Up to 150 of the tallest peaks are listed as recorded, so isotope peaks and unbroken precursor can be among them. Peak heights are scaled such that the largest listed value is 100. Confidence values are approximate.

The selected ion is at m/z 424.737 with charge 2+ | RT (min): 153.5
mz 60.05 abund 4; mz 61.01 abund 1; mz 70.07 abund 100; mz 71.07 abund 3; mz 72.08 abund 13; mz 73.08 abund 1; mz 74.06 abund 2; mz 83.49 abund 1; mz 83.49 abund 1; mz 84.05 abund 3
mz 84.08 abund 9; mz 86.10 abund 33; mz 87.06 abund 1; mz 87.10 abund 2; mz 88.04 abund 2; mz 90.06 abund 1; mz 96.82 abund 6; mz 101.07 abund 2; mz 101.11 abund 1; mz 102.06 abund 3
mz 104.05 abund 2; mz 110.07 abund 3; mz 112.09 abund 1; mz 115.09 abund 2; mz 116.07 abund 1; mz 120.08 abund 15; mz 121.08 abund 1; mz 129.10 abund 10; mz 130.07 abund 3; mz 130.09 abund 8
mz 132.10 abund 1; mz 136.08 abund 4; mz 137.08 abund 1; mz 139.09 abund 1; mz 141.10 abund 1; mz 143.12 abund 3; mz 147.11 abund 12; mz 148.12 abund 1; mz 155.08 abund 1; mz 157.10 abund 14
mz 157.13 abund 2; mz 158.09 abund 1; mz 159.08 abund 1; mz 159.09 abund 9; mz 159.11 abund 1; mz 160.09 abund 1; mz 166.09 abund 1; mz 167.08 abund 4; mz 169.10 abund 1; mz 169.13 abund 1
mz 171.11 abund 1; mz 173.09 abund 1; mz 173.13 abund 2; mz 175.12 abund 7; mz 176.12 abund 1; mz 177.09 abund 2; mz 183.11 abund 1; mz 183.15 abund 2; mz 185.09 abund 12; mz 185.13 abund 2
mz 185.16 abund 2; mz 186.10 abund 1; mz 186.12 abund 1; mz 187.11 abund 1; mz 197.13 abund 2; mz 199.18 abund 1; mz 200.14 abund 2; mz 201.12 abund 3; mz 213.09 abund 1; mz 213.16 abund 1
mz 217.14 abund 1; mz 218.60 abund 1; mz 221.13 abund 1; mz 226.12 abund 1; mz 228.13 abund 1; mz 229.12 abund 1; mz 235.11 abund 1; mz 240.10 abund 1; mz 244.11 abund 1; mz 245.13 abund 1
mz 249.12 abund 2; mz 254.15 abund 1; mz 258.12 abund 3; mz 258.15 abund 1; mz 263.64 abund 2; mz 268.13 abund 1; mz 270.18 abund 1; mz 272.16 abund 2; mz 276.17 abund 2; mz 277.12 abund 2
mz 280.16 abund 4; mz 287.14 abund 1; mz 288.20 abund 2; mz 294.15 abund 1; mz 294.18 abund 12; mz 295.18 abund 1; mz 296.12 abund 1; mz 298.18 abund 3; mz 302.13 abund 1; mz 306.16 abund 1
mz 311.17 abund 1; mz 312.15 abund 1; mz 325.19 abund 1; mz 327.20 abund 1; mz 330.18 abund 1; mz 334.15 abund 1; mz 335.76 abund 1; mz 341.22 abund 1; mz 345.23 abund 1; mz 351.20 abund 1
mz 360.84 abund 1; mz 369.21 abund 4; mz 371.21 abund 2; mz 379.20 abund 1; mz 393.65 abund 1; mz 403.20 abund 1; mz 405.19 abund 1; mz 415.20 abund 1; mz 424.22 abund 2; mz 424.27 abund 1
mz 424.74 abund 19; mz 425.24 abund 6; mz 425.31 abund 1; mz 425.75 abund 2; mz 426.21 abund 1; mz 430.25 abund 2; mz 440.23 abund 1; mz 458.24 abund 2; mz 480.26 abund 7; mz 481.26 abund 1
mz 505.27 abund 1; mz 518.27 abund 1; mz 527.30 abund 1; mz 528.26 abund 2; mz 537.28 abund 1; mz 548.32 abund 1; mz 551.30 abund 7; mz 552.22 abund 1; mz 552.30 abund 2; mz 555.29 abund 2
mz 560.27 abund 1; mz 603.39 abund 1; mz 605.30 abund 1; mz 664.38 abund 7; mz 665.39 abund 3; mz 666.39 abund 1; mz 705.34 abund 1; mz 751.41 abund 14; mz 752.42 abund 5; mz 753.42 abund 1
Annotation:
| m/z | ion |
|---|---|
| 70.07 | Imm-P |
| 86.10 | Imm-L/I |
| 424.74 | precursor^2+ |
| 120.08 | Imm-F |
| 751.41 | y6 |
| 157.10 | a2 |
| 294.18 | y2 |
| 185.09 | b2 |
| 147.11 | y1 |
| 129.10 | y1-H2O |
| 84.08 | Imm-K-NH3 |
| 159.09 | Imm-W |
| 130.09 | y1-NH3 |
| 551.30 | y4 |
| 480.26 | y3 |
| 664.38 | y5 |
| 425.24 | precursor^2+ isotope |
| 752.42 | y6 isotope |
| 60.05 | Imm-S |
| 369.21 | b4 |
| 280.16 | b3-H2O |
| 167.08 | b2-H2O |
| 71.07 | Imm-P isotope |
| 201.12 | int. SL |
| 258.12 | int. AW |
| 298.18 | b3 |
| 665.39 | y5 isotope |
| 552.30 | y4 isotope |
| 185.13 | int. LA |
| 173.13 | int. SL-CO |
| 157.13 | int. LA-CO |
| 555.29 | b5 |
| 371.21 | int. LAW |
| 87.10 | Imm-L/I isotope |
| 425.75 | precursor^2+ 2nd isotope |
| 276.17 | y2-H2O |
| 481.26 | y3 isotope |
| 121.08 | Imm-F isotope |
| 295.18 | y2 isotope |
| 527.30 | a5 |
| 334.15 | int. WF |
| 306.16 | int. WF-CO |
| 405.19 | int. AWF |
| 160.09 | Imm-W isotope |
| 183.11 | int. SL-H2O |
| 666.39 | y5 2nd isotope |
| 148.12 | y1 isotope |
| 341.22 | a4 |
| 186.10 | b2 isotope |
| 101.11 | Imm-K |
| 351.20 | b4-H2O |
| 753.42 | y6 2nd isotope |
| 270.18 | a3 |
| 537.28 | b5-H2O |
Call: PSLAWFK
Conf.: secure
Close rivals: none found
Modifications: none
Intensity explained: 75%
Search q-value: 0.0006
Observed mass: 847.459 Da

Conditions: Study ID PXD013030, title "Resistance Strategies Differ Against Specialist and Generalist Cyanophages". Sample details: organism: Synechococcus; treatment: uninfected. Proteolysis: trypsin. Precursors were fragmented using HCD; instrument: Q Exactive.